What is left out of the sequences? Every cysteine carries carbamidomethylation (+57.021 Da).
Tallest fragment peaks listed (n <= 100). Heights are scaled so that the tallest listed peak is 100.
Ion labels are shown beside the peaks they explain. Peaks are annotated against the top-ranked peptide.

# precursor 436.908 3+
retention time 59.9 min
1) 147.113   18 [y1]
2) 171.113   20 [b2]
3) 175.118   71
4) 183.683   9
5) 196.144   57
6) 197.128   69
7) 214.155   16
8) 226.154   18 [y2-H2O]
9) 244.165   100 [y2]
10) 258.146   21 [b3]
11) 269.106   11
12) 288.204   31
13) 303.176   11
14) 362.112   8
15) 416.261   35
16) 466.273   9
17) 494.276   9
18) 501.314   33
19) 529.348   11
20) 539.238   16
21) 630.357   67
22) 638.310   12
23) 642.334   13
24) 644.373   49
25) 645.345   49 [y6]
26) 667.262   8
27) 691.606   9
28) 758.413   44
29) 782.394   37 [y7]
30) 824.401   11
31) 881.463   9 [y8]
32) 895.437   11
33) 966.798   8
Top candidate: AVSGIVHMQAAPK (secure)
Modifications: none | Theoretical neutral mass: 1307.7020 Da | Matched intensity: 30% | Cleavages seen: 7 of 12 | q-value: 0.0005 | From protein: 11-beta-hydroxysteroid dehydrogenase 1 (HSD11B1, P28845) | Location: 226-238 | Residues whose order the peaks leave open: A1-V2, G4-I5, M8-A11

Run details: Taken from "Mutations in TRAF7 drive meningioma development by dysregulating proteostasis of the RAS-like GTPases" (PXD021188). Taxonomy: Homo sapiens. Sample details: material: primary meningeal cells; extract: tryptic digest, total proteome. The digestion used trypsin. The instrument used was Q Exactive HF.